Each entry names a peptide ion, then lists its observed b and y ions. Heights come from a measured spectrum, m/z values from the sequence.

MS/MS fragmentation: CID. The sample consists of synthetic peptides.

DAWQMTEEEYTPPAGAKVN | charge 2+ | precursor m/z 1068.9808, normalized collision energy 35
> 360.224 (0.019) "y3"
> 373.151 (0.013) "b3"
> 431.261 (0.013) "y4"
> 488.283 (0.040) "y5"
> 501.209 (0.018) "b4"
> 509.272 (0.001) "y10 2+"
> 559.320 (0.001) "y6"
> 632.250 (0.034) "b5"
> 638.314 (0.021) "y12 2+"
> 656.373 (0.031) "y7"
> 733.297 (0.022) "b6"
> 753.360 (1.000) "y14 2+"
> 753.425 (1.000) "y8"
> 818.880 (0.005) "y15 2+"
> 854.473 (0.176) "y9"
> 862.340 (0.032) "b7"
> 882.909 (0.043) "y16 2+"
> 953.420 (0.123) "b17 2+"
> 975.949 (0.121) "y17 2+"
> 991.383 (0.081) "b8"
> 1002.954 (0.190) "b18 2+"
> 1011.467 (0.189) "y18 2+"
> 1017.536 (0.083) "y10"
> 1120.425 (0.079) "b9"
> 1146.579 (0.069) "y11"
> 1275.622 (0.095) "y12"
> 1283.489 (0.152) "b10"
> 1384.536 (0.609) "b11"
> 1404.664 (0.038) "y13"
> 1481.589 (0.010) "b12"
> 1505.712 (0.048) "y14"
> 1578.642 (0.005) "b13"
> 1636.752 (0.039) "y15"
> 1649.679 (0.046) "b14"
> 1706.700 (0.005) "b15"
> 1764.811 (0.006) "y16"
> 1777.737 (0.029) "b16"
> 1905.832 (0.005) "b17"

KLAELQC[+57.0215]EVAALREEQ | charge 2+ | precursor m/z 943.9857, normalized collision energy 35
> 276.119 (0.002) "y2"
> 313.223 (0.027) "b3"
> 405.162 (0.013) "y3"
> 442.266 (0.119) "b4"
> 458.248 (0.011) "y8 2+"
> 536.279 (0.017) "b9 2+"
> 555.350 (0.104) "b5"
> 561.263 (0.408) "y4"
> 674.347 (0.316) "y5"
> 683.409 (0.114) "b6"
> 723.356 (0.011) "y12 2+"
> 741.909 (0.250) "b13 2+"
> 745.384 (0.421) "y6"
> 787.878 (0.025) "y13 2+"
> 806.430 (0.362) "b14 2+"
> 816.421 (0.658) "y7"
> 823.396 (0.043) "y14 2+"
> 843.439 (0.068) "b7"
> 870.951 (1.000) "b15 2+"
> 879.938 (0.301) "y15 2+"
> 915.489 (0.701) "y8"
> 972.482 (0.136) "b8"
> 1044.532 (0.275) "y9"
> 1071.550 (0.334) "b9"
> 1142.587 (0.292) "b10"
> 1204.563 (0.540) "y10"
> 1213.625 (0.224) "b11"
> 1326.709 (0.283) "b12"
> 1332.621 (0.351) "y11"
> 1445.705 (0.316) "y12"
> 1482.810 (0.023) "b13"
> 1574.748 (0.128) "y13"
> 1611.852 (0.013) "b14"
> 1645.785 (0.182) "y14"
> 1740.895 (0.019) "b15"
> 1758.869 (0.035) "y15"

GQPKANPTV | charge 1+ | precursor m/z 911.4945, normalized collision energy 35
> 283.140 (0.003) "b3"
> 316.187 (0.020) "y3"
> 411.235 (0.201) "b4"
> 430.230 (0.012) "y4"
> 482.272 (0.154) "b5"
> 501.267 (0.004) "y5"
> 596.315 (0.565) "b6"
> 629.362 (0.010) "y6"
> 693.368 (0.036) "b7"
> 726.414 (1.000) "y7"
> 794.416 (0.067) "b8"
> 854.473 (0.001) "y8"

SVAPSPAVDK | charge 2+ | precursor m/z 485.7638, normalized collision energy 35
> 147.113 (0.003) "y1"
> 187.108 (0.361) "b2"
> 258.145 (0.340) "b3"
> 262.140 (0.016) "y2"
> 308.669 (0.004) "y6 2+"
> 355.198 (0.010) "b4"
> 357.195 (0.259) "y7 2+"
> 361.208 (0.003) "y3"
> 392.714 (1.000) "y8 2+"
> 432.245 (0.002) "y4"
> 442.230 (0.016) "b5"
> 442.248 (0.016) "y9 2+"
> 529.298 (0.019) "y5"
> 610.320 (0.004) "b7"
> 616.330 (0.017) "y6"
> 709.388 (0.025) "b8"
> 713.383 (0.890) "y7"
> 784.420 (0.771) "y8"
> 824.415 (0.005) "b9"
> 883.488 (0.001) "y9"

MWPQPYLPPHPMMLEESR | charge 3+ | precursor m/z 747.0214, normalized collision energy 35
> 262.151 (0.013) "y2"
> 317.164 (0.001) "y5 2+"
> 318.127 (0.108) "b2"
> 382.684 (0.005) "y6 2+"
> 391.194 (0.010) "y3"
> 415.180 (0.022) "b3"
> 448.204 (0.012) "y7 2+"
> 496.731 (0.015) "y8 2+"
> 520.236 (0.005) "y4"
> 543.238 (0.049) "b4"
> 565.260 (0.025) "y9 2+"
> 613.786 (0.010) "y10 2+"
> 624.305 (0.013) "b10 2+"
> 633.320 (0.035) "y5"
> 640.291 (0.015) "b5"
> 662.313 (0.291) "y11 2+"
> 672.832 (0.024) "b11 2+"
> 718.855 (0.062) "y12 2+"
> 738.352 (0.158) "b12 2+"
> 764.361 (0.021) "y6"
> 803.354 (0.025) "b6"
> 848.913 (1.000) "y14 2+"
> 860.414 (0.027) "b14 2+"
> 895.401 (0.015) "y7"
> 912.942 (0.029) "y15 2+"
> 916.439 (0.084) "b7"
> 924.935 (0.020) "b15 2+"
> 989.457 (0.042) "b16 2+"
> 992.454 (0.040) "y8"
> 1013.491 (0.021) "b8"
> 1032.973 (0.011) "b17 2+"
> 1054.508 (0.029) "y17 2+"
> 1110.544 (0.002) "b9"
> 1226.566 (0.012) "y10"
> 1247.603 (0.004) "b10"
> 1323.618 (0.015) "y11"
> 1344.656 (0.002) "b11"
> 1436.703 (0.001) "y12"

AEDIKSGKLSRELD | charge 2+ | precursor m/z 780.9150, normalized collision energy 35
> 247.129 (0.003) "y2"
> 316.114 (0.238) "b3"
> 429.198 (0.088) "b4"
> 430.745 (0.010) "y7 2+"
> 459.256 (0.005) "y8 2+"
> 502.772 (0.021) "y9 2+"
> 515.282 (0.007) "b10 2+"
> 532.273 (0.064) "y4"
> 557.293 (0.127) "b5"
> 566.820 (0.213) "y10 2+"
> 593.333 (0.080) "b11 2+"
> 619.305 (0.197) "y5"
> 623.362 (0.911) "y11 2+"
> 644.325 (0.115) "b6"
> 657.854 (0.327) "b12 2+"
> 680.875 (0.452) "y12 2+"
> 701.346 (0.043) "b7"
> 714.396 (1.000) "b13 2+"
> 732.389 (0.287) "y6"
> 745.396 (0.083) "y13 2+"
> 829.441 (0.082) "b8"
> 860.484 (0.068) "y7"
> 917.505 (0.347) "y8"
> 942.525 (0.073) "b9"
> 1004.537 (0.780) "y9"
> 1029.557 (0.036) "b10"
> 1132.632 (0.192) "y10"
> 1185.659 (0.008) "b11"
> 1245.716 (0.009) "y11"
> 1314.701 (0.003) "b12"
> 1360.743 (0.017) "y12"

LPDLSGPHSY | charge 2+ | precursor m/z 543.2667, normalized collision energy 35
> 182.081 (0.022) "y1"
> 211.144 (0.038) "b2"
> 269.113 (0.068) "y2"
> 324.143 (0.002) "y6 2+"
> 326.171 (0.142) "b3"
> 406.172 (0.027) "y3"
> 409.214 (0.078) "b8 2+"
> 438.198 (0.010) "y8 2+"
> 439.255 (0.080) "b4"
> 452.730 (0.195) "b9 2+"
> 486.725 (1.000) "y9 2+"
> 503.225 (0.034) "y4"
> 526.287 (0.064) "b5"
> 560.246 (0.125) "y5"
> 583.309 (0.014) "b6"
> 647.278 (0.274) "y6"
> 680.361 (0.008) "b7"
> 760.362 (0.092) "y7"
> 817.420 (0.099) "b8"
> 875.389 (0.194) "y8"
> 904.452 (0.013) "b9"
> 972.442 (0.092) "y9"

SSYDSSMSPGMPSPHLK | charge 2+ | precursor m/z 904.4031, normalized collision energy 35
> 260.197 (0.008) "y2"
> 338.135 (0.014) "b3"
> 397.256 (0.053) "y3"
> 433.731 (0.002) "y8 2+"
> 453.162 (0.026) "b4"
> 482.258 (0.034) "y9 2+"
> 494.309 (0.110) "y4"
> 540.194 (0.022) "b5"
> 581.341 (0.022) "y5"
> 591.294 (0.048) "y11 2+"
> 627.226 (0.063) "b6"
> 678.326 (0.447) "y13 2+"
> 678.393 (0.447) "y6"
> 735.839 (0.022) "y14 2+"
> 758.266 (0.083) "b7"
> 774.808 (0.068) "b15 2+"
> 809.434 (0.125) "y7"
> 817.371 (0.118) "y15 2+"
> 831.350 (0.379) "b16 2+"
> 845.298 (0.167) "b8"
> 866.455 (0.101) "y8"
> 942.351 (0.008) "b9"
> 963.508 (1.000) "y9"
> 999.372 (0.052) "b10"
> 1050.540 (0.369) "y10"
> 1130.413 (0.150) "b11"
> 1181.581 (0.138) "y11"
> 1227.466 (0.013) "b12"
> 1268.613 (0.086) "y12"
> 1314.498 (0.046) "b13"
> 1355.645 (0.039) "y13"
> 1411.550 (0.004) "b14"
> 1470.672 (0.022) "y14"
> 1548.609 (0.033) "b15"
> 1633.735 (0.018) "y15"
> 1661.693 (0.062) "b16"

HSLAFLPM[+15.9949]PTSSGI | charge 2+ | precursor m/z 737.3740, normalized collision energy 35
> 225.098 (0.005) "b2"
> 276.155 (0.022) "y3"
> 338.182 (0.014) "b3"
> 363.187 (0.033) "y4"
> 409.219 (0.043) "b4"
> 457.234 (0.006) "b8 2+"
> 464.235 (0.017) "y5"
> 556.284 (0.476) "b10 2+"
> 556.288 (0.476) "b5"
> 561.288 (0.486) "y6"
> 599.800 (0.051) "b11 2+"
> 643.316 (0.107) "b12 2+"
> 669.372 (1.000) "b6"
> 671.827 (0.320) "b13 2+"
> 708.323 (0.041) "y7"
> 766.425 (0.026) "b7"
> 805.376 (0.998) "y8"
> 913.460 (0.562) "b8"
> 918.460 (0.447) "y9"
> 1010.513 (0.004) "b9"
> 1065.529 (0.074) "y10"
> 1111.560 (0.113) "b10"
> 1136.566 (0.033) "y11"
> 1198.593 (0.053) "b11"
> 1249.650 (0.006) "y12"
> 1285.625 (0.020) "b12"
> 1342.646 (0.004) "b13"

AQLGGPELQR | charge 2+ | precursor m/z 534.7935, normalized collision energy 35
> 175.119 (0.033) "y1"
> 200.103 (0.470) "b2"
> 303.178 (0.078) "y2"
> 313.187 (0.264) "b3"
> 321.682 (0.009) "y5 2+"
> 350.193 (0.015) "y6 2+"
> 370.208 (0.081) "b4"
> 378.704 (0.006) "y7 2+"
> 416.262 (0.056) "y3"
> 427.230 (0.088) "b5"
> 435.246 (0.294) "y8 2+"
> 499.275 (0.055) "y9 2+"
> 524.283 (0.002) "b6"
> 545.304 (0.007) "y4"
> 642.357 (0.247) "y5"
> 653.325 (0.030) "b7"
> 699.378 (0.280) "y6"
> 756.400 (1.000) "y7"
> 766.409 (0.046) "b8"
> 869.484 (0.980) "y8"
> 894.468 (0.054) "b9"
> 997.543 (0.001) "y9"

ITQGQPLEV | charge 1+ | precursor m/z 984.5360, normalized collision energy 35
> 343.198 (0.012) "b3"
> 360.213 (0.002) "y3"
> 400.219 (0.030) "b4"
> 457.266 (0.518) "y4"
> 528.278 (0.417) "b5"
> 585.324 (0.044) "y5"
> 625.330 (0.065) "b6"
> 642.346 (0.064) "y6"
> 738.414 (0.236) "b7"
> 770.404 (0.132) "y7"
> 867.457 (1.000) "b8"
> 871.452 (0.045) "y8"

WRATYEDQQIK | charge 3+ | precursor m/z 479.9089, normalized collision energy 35
> 147.113 (0.107) "y1"
> 172.097 (0.002) "b2 2+"
> 207.616 (0.001) "b3 2+"
> 258.140 (0.060) "b4 2+"
> 258.661 (0.060) "y4 2+"
> 260.197 (0.130) "y2"
> 316.174 (0.237) "y5 2+"
> 339.672 (0.230) "b5 2+"
> 343.188 (0.063) "b2"
> 380.695 (0.179) "y6 2+"
> 388.255 (0.136) "y3"
> 404.193 (0.903) "b6 2+"
> 414.225 (0.034) "b3"
> 461.706 (0.265) "b7 2+"
> 462.227 (0.422) "y7 2+"
> 512.751 (0.016) "y8 2+"
> 515.273 (0.210) "b4"
> 516.314 (0.309) "y4"
> 525.736 (0.091) "b8 2+"
> 548.269 (0.032) "y9 2+"
> 589.765 (0.270) "b9 2+"
> 626.320 (0.130) "y10 2+"
> 631.341 (1.000) "y5"
> 678.336 (0.342) "b5"
> 760.384 (0.331) "y6"
> 807.378 (0.123) "b6"
> 922.405 (0.024) "b7"
> 923.447 (0.028) "y7"
> 1024.495 (0.002) "y8"
> 1050.464 (0.002) "b8"
> 1178.522 (0.009) "b9"

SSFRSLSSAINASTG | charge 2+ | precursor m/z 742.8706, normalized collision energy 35
> 264.119 (0.013) "y3"
> 322.140 (0.006) "b3"
> 335.156 (0.005) "y4"
> 383.198 (0.038) "b7 2+"
> 449.199 (0.087) "y5"
> 462.233 (0.021) "b9 2+"
> 478.241 (0.027) "b4"
> 518.775 (0.019) "b10 2+"
> 562.283 (0.105) "y6"
> 565.273 (0.041) "b5"
> 575.796 (0.027) "b11 2+"
> 582.304 (0.038) "y12 2+"
> 611.315 (0.260) "b12 2+"
> 633.320 (0.073) "y7"
> 655.839 (0.198) "y13 2+"
> 678.357 (0.170) "b6"
> 699.355 (0.163) "y14 2+"
> 705.355 (1.000) "b14 2+"
> 765.389 (0.049) "b7"
> 807.384 (0.044) "y9"
> 852.421 (0.048) "b8"
> 920.468 (0.012) "y10"
> 923.458 (0.135) "b9"
> 1007.500 (0.042) "y11"
> 1036.542 (0.231) "b10"
> 1150.585 (0.052) "b11"
> 1163.601 (0.006) "y12"
> 1221.622 (0.074) "b12"
> 1308.654 (0.031) "b13"
> 1310.670 (0.007) "y13"

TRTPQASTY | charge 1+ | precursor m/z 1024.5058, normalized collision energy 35
> 359.204 (0.330) "b3"
> 370.161 (0.036) "y3"
> 441.198 (0.031) "y4"
> 456.257 (0.034) "b4"
> 569.257 (0.050) "y5"
> 584.315 (0.245) "b5"
> 655.352 (0.189) "b6"
> 666.309 (1.000) "y6"
> 742.384 (0.127) "b7"
> 767.357 (0.447) "y7"
> 843.432 (0.589) "b8"
> 923.458 (0.191) "y8"